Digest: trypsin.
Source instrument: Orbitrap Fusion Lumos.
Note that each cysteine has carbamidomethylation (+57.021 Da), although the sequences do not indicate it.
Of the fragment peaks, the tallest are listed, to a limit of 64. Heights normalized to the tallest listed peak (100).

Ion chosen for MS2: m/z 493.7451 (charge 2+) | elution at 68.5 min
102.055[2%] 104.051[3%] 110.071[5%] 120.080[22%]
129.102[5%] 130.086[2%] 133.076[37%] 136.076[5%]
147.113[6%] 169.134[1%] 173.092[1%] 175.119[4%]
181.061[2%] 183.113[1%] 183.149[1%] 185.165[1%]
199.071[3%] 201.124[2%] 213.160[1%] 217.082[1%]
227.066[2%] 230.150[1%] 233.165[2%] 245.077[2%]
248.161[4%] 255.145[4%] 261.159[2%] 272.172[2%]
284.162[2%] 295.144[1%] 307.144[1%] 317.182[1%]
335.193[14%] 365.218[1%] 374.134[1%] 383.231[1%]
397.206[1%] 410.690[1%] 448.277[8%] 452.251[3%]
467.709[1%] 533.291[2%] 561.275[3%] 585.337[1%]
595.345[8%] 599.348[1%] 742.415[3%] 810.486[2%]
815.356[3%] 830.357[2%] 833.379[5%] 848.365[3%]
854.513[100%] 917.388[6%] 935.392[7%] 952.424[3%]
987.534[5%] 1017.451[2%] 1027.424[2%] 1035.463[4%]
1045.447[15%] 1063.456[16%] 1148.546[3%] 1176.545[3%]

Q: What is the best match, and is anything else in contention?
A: EDFFISTK
Probability: 99%

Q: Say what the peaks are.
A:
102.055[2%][a1] 104.051[3%][none] 110.071[5%][none] 120.080[22%][Imm-F]
129.102[5%][y1-H2O] 130.086[2%][y1-NH3] 133.076[37%][none] 136.076[5%][none]
147.113[6%][y1] 169.134[1%][none] 173.092[1%][none] 175.119[4%][none]
181.061[2%][none] 183.113[1%][none] 183.149[1%][none] 185.165[1%][none]
199.071[3%][none] 201.124[2%][none] 213.160[1%][none] 217.082[1%][a2]
227.066[2%][b2-H2O] 230.150[1%][y2-H2O] 233.165[2%][none] 245.077[2%][b2]
248.161[4%][y2] 255.145[4%][none] 261.159[2%][none] 272.172[2%][none]
284.162[2%][none] 295.144[1%][none] 307.144[1%][none] 317.182[1%][y3-H2O]
335.193[14%][y3] 365.218[1%][none] 374.134[1%][b3-H2O] 383.231[1%][none]
397.206[1%][none] 410.690[1%][none] 448.277[8%][y4] 452.251[3%][none]
467.709[1%][none] 533.291[2%][none] 561.275[3%][none] 585.337[1%][none]
595.345[8%][y5] 599.348[1%][none] 742.415[3%][y6] 810.486[2%][none]
815.356[3%][none] 830.357[2%][none] 833.379[5%][none] 848.365[3%][none]
854.513[100%][none] 917.388[6%][none] 935.392[7%][none] 952.424[3%][none]
987.534[5%][none] 1017.451[2%][none] 1027.424[2%][none] 1035.463[4%][none]
1045.447[15%][none] 1063.456[16%][none] 1148.546[3%][none] 1176.545[3%][none]